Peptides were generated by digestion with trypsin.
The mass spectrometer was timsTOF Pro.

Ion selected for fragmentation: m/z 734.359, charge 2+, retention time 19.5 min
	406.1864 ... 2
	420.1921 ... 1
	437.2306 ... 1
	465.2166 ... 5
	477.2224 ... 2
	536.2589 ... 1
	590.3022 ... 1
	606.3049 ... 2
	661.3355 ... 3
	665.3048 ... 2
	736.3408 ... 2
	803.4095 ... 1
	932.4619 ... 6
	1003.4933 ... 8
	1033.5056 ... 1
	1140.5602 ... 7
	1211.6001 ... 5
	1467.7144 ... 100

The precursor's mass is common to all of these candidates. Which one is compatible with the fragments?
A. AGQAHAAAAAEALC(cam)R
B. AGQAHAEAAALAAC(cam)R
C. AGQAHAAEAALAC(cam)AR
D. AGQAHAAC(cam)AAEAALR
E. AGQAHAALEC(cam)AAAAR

Final answer: B, AGQAHAEAAALAAC(cam)R. The b and y ions that match come to 7 for A, 14 for B, 12 for C, 7 for D and 7 for E.

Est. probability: 99%
Annotated peaks: y(3) at 406.1864, b(5) at 465.2166, y(4) at 477.2224, b(6) at 536.2589, y(5) at 590.3022, y(12)++ at 606.3049, y(6) at 661.3355, b(7) at 665.3048, b(8) at 736.3408, y(8) at 803.4095, y(9) at 932.4619, y(10) at 1003.4933, y(11) at 1140.5602, y(12) at 1211.6001, prec at 1467.7144